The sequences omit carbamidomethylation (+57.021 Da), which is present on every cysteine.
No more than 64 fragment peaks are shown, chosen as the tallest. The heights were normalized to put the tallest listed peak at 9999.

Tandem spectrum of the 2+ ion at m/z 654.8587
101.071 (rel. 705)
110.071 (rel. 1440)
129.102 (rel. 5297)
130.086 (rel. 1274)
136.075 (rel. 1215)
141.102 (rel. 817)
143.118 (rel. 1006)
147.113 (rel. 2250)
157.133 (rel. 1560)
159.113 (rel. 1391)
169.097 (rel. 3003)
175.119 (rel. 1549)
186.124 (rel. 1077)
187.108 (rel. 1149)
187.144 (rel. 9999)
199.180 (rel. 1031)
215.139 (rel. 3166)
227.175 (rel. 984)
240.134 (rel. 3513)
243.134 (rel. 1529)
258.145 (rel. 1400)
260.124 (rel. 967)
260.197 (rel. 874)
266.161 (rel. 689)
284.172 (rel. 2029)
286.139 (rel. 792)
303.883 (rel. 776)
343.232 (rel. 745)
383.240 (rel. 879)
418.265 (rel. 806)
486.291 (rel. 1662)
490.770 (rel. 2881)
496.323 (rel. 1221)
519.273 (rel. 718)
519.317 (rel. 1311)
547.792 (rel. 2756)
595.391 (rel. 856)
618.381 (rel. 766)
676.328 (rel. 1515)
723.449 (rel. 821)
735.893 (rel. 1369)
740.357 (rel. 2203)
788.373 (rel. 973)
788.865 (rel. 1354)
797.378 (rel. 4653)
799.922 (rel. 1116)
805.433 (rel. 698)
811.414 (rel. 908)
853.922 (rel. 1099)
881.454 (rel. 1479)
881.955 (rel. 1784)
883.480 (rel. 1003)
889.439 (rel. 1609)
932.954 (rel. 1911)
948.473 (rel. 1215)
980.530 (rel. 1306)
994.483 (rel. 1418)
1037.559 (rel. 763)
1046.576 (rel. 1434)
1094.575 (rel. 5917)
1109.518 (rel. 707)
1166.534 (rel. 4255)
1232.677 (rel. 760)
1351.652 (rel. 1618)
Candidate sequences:
#1 TIGGPCQVIVHK (confidence 99%)
Mods: only the fixed ones
Chemical formula: C57H97N17O16S
Monoisotopic mass: 1307.7020 Da
Precursor mass error: +0.7 ppm
Matched intensity: 41%
Cleavages seen: 10 of 11
Protein's organism: Homo sapiens
Neutral mass: 1307.703 Da
Residues whose order the peaks leave open: T1-I2
Fragment assignments:
101.071 (rel. 705) = Q immonium
110.071 (rel. 1440) = H immonium
129.102 (rel. 5297) = y1-H2O
130.086 (rel. 1274) = y1-NH3
136.075 (rel. 1215) = unknown
141.102 (rel. 817) = unknown
143.118 (rel. 1006) = unknown
147.113 (rel. 2250) = y1
157.133 (rel. 1560) = unknown
159.113 (rel. 1391) = unknown
169.097 (rel. 3003) = unknown
175.119 (rel. 1549) = unknown
186.124 (rel. 1077) = unknown
187.108 (rel. 1149) = unknown
187.144 (rel. 9999) = a2
199.180 (rel. 1031) = unknown
215.139 (rel. 3166) = b2
227.175 (rel. 984) = unknown
240.134 (rel. 3513) = unknown
243.134 (rel. 1529) = unknown
258.145 (rel. 1400) = unknown
260.124 (rel. 967) = unknown
260.197 (rel. 874) = unknown
266.161 (rel. 689) = y2-H2O
284.172 (rel. 2029) = y2
286.139 (rel. 792) = unknown
303.883 (rel. 776) = unknown
343.232 (rel. 745) = unknown
383.240 (rel. 879) = y3
418.265 (rel. 806) = unknown
486.291 (rel. 1662) = unknown
490.770 (rel. 2881) = y8^2+
496.323 (rel. 1221) = y4
519.273 (rel. 718) = unknown
519.317 (rel. 1311) = unknown
547.792 (rel. 2756) = y10^2+
595.391 (rel. 856) = y5
618.381 (rel. 766) = unknown
676.328 (rel. 1515) = unknown
723.449 (rel. 821) = y6
735.893 (rel. 1369) = unknown
740.357 (rel. 2203) = unknown
788.373 (rel. 973) = unknown
788.865 (rel. 1354) = unknown
797.378 (rel. 4653) = unknown
799.922 (rel. 1116) = unknown
805.433 (rel. 698) = unknown
811.414 (rel. 908) = unknown
853.922 (rel. 1099) = unknown
881.454 (rel. 1479) = unknown
881.955 (rel. 1784) = unknown
883.480 (rel. 1003) = y7
889.439 (rel. 1609) = unknown
932.954 (rel. 1911) = unknown
948.473 (rel. 1215) = unknown
980.530 (rel. 1306) = y8
994.483 (rel. 1418) = unknown
1037.559 (rel. 763) = y9
1046.576 (rel. 1434) = unknown
1094.575 (rel. 5917) = y10
1109.518 (rel. 707) = unknown
1166.534 (rel. 4255) = unknown
1232.677 (rel. 760) = unknown
1351.652 (rel. 1618) = unknown
Looks chimeric with: VSAINGAGKGDSCEVTGTIK/3 at m/z 655.33, with b2 187.108, b3 258.145, y2 260.197, y4 418.265, y5 519.317, y6 618.381, y9 994.483, y10 1109.518, y11 1166.534, y13 1351.652

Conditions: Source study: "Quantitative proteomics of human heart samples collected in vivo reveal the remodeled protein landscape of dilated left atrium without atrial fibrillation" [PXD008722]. The material is from Homo sapiens. Sample conditions: material: right atrium biopsy; clinical group: mitral valve regurgitation; fraction: 2. Digestion enzyme: trypsin. Instrument used: Q Exactive. Fragmentation used: HCD.